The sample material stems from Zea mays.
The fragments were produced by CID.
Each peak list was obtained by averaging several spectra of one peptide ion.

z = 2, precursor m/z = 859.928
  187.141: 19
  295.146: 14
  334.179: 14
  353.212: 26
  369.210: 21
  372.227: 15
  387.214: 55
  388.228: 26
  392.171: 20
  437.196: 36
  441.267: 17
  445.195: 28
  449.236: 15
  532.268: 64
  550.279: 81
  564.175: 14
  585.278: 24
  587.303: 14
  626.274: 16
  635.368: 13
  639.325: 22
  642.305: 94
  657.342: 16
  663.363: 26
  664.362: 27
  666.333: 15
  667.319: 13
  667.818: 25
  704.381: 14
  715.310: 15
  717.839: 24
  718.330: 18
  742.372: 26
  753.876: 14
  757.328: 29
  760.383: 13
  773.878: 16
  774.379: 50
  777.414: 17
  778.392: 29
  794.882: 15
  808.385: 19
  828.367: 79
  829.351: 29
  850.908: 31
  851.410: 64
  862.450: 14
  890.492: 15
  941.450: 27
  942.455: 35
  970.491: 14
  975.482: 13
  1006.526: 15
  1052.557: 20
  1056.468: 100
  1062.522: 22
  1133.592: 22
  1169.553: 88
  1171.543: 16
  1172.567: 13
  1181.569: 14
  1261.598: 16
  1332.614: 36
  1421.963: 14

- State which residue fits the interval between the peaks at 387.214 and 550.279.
  It works out to 163.065, which fits tyrosine (Y) (residue mass 163.063).

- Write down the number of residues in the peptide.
  Residue count: 15.

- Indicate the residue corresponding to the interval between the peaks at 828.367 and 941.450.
  The separation is 113.083, consistent with leucine or isoleucine (L/I) at residue mass 113.084.

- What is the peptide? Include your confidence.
  1. TALTYIDLADGSWHR - 99%

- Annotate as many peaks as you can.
  y9 = 1056.468 | y5 = 642.305 | y10 = 1169.553 | b5 = 550.279 | y7 = 828.367 | b5-H2O = 532.268 | p-NH3++ = 851.410 | b4 = 387.214 | y11 = 1332.614 | p-H2O++ = 850.908 | b7 = 778.392 | y6 = 757.328 | y8 = 941.450 | b6 = 663.363 | y4 = 585.278 | b4-H2O = 369.210 | int(YID) = 392.171 | y13++ = 773.878 | int(ALTY) = 449.236 | y2-NH3 = 295.146 | b7-H2O = 760.383 | a6 = 635.368

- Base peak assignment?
  That's y9 at m/z 1056.468, in other words the last 9 residues (DLADGSWHR), charge 1+.

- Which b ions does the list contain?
  b4, b5, b6 and b7.

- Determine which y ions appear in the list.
  y4, y5, y6, y7, y8, y9, y10, y11 and y13.